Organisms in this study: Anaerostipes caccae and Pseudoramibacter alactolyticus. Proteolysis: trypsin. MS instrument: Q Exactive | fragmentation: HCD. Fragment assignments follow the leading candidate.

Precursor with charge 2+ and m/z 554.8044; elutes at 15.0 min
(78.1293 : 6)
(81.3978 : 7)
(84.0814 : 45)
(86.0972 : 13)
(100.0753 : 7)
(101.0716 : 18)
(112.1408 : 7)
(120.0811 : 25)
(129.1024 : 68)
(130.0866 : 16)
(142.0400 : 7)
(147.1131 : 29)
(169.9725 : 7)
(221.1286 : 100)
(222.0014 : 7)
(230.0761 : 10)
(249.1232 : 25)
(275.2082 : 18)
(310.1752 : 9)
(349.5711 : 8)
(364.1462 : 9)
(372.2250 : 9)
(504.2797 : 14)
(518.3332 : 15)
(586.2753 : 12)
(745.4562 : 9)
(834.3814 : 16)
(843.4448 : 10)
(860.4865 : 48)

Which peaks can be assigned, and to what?
y1: 147.1131
y2: 275.2082
y4: 518.3332
y6: 745.4562
y7: 860.4865
y8^2: 504.2797
b2: 249.1232
b3: 364.1462
y1-18: 129.1024
y1-17: 130.0866
y3-18: 372.2250
a2: 221.1286
int. DN: 230.0761
imm(K-17): 84.0814
imm(L/I): 86.0972
imm(F): 120.0811

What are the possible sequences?
TFDNIKDKK [very strong, 99%]

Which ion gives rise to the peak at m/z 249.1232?
The annotation at m/z 249.1232 is b2, which stands for the first 2 residues (TF), charge 1+.

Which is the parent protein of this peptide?
ABC transporter, substrate-binding protein, family 3 (ANACAC_00234, B0M9L5, Anaerostipes caccae), residues 131 to 139.

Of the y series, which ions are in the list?
y1, y2, y4, y6, y7 and y8.

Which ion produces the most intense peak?
That's a2 at m/z 221.1286, in other words the first 2 residues (TF), charge 1+, minus CO.